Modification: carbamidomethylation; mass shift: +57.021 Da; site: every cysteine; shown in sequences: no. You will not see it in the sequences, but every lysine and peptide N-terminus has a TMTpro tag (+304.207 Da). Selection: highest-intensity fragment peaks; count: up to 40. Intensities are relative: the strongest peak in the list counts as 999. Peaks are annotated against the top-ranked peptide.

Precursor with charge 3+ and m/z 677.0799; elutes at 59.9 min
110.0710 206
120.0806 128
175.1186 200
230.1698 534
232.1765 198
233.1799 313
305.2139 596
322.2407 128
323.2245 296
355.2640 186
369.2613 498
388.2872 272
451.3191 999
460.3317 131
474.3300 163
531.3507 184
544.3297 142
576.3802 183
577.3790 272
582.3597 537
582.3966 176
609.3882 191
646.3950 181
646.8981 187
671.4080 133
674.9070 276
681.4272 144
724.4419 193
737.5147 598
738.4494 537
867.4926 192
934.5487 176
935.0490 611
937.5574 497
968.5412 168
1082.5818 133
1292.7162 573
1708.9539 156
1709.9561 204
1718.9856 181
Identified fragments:
ion	m/z
y1	451.3191
y2	582.3597
y3	681.4272
y4	738.4494
y5	867.4926
y6	968.5412
y7	1082.5818
y9	1292.7162
b1	737.5147
b1++	369.2613
b3++	474.3300
b4++	531.3507
b6++	646.3950
b7++	674.9070
b8++	724.4419
precursor-NH3+++	671.4080
whole tag	305.2139
b6++ M+1	646.8981
Interpretation: KPLNTEGVMK - 0.99
Modifications: only the fixed ones | Chemical formula: C72[13C]21H160N16[15N]6O24S | Theoretical neutral mass: 2028.2223 Da | Precursor error: -2.2 ppm | Bonds covered: 8 of 9 | Species: Homo sapiens

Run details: Species: Homo sapiens. Digestion enzyme: trypsin. The spectra come from Orbitrap Exploris 480, and fragmentation was by HCD.